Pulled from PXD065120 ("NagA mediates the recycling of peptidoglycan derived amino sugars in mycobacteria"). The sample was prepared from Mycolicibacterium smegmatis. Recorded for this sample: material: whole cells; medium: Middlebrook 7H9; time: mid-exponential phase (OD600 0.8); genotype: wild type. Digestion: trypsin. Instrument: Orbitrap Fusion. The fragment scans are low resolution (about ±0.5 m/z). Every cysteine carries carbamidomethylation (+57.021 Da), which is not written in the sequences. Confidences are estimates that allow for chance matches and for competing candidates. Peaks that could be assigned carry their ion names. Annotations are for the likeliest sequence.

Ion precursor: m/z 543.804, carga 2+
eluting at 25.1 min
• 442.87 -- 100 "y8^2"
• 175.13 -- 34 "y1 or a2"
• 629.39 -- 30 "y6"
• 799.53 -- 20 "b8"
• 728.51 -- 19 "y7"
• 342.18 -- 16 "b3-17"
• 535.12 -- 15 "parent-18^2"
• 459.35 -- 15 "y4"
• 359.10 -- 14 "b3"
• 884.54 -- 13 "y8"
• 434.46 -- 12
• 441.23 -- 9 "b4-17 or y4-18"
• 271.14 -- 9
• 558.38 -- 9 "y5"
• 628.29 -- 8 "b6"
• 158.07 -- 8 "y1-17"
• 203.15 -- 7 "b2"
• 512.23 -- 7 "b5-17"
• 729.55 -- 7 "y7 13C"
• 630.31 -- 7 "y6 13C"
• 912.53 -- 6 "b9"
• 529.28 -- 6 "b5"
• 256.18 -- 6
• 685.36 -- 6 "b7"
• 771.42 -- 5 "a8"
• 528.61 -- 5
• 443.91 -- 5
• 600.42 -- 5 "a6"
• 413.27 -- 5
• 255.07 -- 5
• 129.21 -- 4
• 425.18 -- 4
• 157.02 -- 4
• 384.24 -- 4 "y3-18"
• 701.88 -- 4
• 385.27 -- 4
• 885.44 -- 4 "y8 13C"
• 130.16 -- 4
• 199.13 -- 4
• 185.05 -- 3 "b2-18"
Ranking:
#1 SDRVAVGNLR [confident]
Calculated monoisotopic mass: 1085.5942 Da; Bonds covered: 8 of 9; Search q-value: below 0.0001; Source protein: Malate synthase G (glcB, I7FMS9); Protein's organism: Mycolicibacterium smegmatis